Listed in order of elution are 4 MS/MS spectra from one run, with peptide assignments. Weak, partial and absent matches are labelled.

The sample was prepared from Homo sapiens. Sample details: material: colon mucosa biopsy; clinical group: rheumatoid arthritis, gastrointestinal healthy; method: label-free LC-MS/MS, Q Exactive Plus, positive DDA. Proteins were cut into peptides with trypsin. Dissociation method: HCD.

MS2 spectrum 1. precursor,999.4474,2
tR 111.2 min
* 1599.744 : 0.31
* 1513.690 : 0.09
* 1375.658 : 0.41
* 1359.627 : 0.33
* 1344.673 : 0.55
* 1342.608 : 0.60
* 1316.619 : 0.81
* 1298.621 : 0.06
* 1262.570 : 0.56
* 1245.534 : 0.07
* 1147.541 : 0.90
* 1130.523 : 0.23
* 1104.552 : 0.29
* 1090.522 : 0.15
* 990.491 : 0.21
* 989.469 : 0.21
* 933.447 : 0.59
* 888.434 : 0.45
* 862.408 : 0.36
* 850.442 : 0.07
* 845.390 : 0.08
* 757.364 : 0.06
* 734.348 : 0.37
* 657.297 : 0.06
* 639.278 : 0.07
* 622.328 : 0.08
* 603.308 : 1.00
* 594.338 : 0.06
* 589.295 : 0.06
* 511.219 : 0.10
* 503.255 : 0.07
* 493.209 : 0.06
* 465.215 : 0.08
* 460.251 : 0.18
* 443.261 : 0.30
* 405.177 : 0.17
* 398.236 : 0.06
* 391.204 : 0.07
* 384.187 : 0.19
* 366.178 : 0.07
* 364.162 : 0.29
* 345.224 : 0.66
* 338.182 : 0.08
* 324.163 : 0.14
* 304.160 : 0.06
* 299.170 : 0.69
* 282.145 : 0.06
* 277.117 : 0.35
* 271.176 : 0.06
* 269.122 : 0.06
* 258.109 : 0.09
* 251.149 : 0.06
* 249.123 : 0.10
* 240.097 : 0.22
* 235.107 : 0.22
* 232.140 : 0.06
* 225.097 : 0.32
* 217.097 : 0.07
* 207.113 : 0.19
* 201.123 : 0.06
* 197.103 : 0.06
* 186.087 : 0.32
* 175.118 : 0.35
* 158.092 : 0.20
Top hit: FSFEQPDGR(cit)AQMPTTER (90%)
Modifications: citrullination on R9
Calculated monoisotopic mass: 1996.8949 Da
Share of listed intensity explained: 51%
Peak annotations: y1 (175.12), y2 (304.16), y5 (603.31), y6 (734.35), y7 (862.41), y8 (933.45), y9 (1090.52), y10 (1147.54), y11 (1262.57), y12 (1359.63), b2 (235.11), b4 (511.22), b5 (639.28), y1-NH3 (158.09), y7-NH3 (845.39), y10-NH3 (1130.52), y11-NH3 (1245.53), y12-NH3 (1342.61), b2-H2O (217.10), b3-H2O (364.16), b4-H2O (493.21), a2 (207.11), int. EQ-H2O (240.10), int. FE-CO (249.12), int. EQ (258.11), int. FE (277.12), int. FEQ (405.18)

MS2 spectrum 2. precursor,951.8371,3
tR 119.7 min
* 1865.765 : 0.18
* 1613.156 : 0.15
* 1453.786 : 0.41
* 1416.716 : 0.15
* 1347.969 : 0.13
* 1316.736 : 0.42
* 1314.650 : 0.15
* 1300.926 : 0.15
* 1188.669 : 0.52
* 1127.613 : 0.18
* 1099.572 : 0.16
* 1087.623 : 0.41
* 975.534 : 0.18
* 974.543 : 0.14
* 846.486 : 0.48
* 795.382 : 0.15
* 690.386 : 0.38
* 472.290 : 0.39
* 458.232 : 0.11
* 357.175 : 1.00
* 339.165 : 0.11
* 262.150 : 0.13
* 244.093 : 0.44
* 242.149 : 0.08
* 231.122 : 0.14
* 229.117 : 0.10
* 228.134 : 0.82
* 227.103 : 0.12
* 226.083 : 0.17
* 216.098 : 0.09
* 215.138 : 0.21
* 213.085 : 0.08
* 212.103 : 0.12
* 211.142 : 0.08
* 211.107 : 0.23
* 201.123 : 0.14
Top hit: INEVQTDVGVDTKHQTLQGVAFPISR with an M+1 precursor (90%)
Modifications: none
Calculated monoisotopic mass: 2851.4828 Da
Share of listed intensity explained: 76%
Peak annotations: y2 (262.15), y4 (472.29), y6 (690.39), y8 (846.49), y9 (974.54), y10 (1087.62), y11 (1188.67), y12 (1316.74), y13 (1453.79), b2 (228.13), b3 (357.18), b2-NH3 (211.11), b3-H2O (339.17), int. IS (201.12), int. PI (211.14), int. TL (215.14), int. NE-CO (216.10), int. NE-H2O (226.08), int. EV (229.12), int. LQ (242.15), int. NE (244.09)

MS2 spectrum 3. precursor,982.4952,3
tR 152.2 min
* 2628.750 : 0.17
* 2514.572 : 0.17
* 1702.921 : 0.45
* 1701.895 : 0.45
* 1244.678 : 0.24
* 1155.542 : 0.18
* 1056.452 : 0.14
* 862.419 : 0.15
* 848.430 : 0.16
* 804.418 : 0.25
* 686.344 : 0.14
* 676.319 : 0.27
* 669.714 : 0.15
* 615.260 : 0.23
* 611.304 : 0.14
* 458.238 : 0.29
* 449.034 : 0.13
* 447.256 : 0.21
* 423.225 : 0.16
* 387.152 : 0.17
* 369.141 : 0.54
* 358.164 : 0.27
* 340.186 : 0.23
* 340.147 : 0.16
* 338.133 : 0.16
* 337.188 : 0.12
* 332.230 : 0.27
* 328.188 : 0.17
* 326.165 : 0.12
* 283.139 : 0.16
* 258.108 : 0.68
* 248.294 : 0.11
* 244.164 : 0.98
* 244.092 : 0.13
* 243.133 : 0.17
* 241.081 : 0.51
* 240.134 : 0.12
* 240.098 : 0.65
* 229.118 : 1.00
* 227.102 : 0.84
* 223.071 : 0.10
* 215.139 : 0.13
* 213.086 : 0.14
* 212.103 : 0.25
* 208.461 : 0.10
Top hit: VEEQEPELTSTPNFVVEVIKNDDGKK with an M+1 precursor (80%); else VEEQEPELTSTPN(deam)FVVEVIKNDDGKK (10%)
Peak annotations, assuming the first: y3 (332.23), y4 (447.26), y6 (676.32), y7 (804.42), y11 (1244.68), y15 (1701.90), b2 (229.12), b3 (358.16), b5 (615.26), b3-H2O (340.15), int. VVE (328.19), int. PEL (340.19), int. EEQ-H2O (369.14), int. EEQ (387.15), int. PNFV (458.24), int. PNFVVE (686.34)

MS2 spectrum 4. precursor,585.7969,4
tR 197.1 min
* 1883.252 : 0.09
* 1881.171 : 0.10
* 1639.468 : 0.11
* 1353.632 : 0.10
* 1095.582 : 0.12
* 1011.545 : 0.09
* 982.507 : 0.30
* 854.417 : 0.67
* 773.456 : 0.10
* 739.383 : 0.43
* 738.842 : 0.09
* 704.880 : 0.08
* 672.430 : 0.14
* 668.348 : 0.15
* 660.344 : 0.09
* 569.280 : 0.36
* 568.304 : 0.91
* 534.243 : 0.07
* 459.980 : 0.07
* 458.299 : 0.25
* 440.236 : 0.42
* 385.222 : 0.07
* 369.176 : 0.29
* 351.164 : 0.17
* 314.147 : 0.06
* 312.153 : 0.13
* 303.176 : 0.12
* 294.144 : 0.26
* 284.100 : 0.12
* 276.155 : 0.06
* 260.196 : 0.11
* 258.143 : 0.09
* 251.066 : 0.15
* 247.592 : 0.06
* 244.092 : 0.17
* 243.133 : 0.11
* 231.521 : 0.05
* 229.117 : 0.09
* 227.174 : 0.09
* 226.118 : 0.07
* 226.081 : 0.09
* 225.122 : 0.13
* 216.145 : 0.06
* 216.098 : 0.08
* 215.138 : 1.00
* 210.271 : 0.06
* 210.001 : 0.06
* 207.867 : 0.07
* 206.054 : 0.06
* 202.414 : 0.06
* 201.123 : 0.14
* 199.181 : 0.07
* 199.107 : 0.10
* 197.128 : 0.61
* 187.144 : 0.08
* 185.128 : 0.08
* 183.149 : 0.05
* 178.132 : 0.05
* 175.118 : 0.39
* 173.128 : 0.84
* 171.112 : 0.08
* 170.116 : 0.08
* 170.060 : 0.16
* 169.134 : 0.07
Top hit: EISGLWNELDSLKDAVEHQR with an M+1 precursor (90%)
Modifications: none
Calculated monoisotopic mass: 2338.1553 Da
Share of listed intensity explained: 54%
Peak annotations: y1 (175.12), y2 (303.18), y3 (440.24), y4 (569.28), y5 (668.35), y6 (739.38), y7 (854.42), y8 (982.51), y9 (1095.58), b2 (243.13), b2-H2O (225.12), b3-H2O (312.15), b4-H2O (369.18), a2 (215.14), int. GL (171.11), int. IS-CO (173.13), int. IS (201.12), int. NE-CO (216.10), int. NE-H2O (226.08), int. LD (229.12), int. NE (244.09), int. ISG (258.14)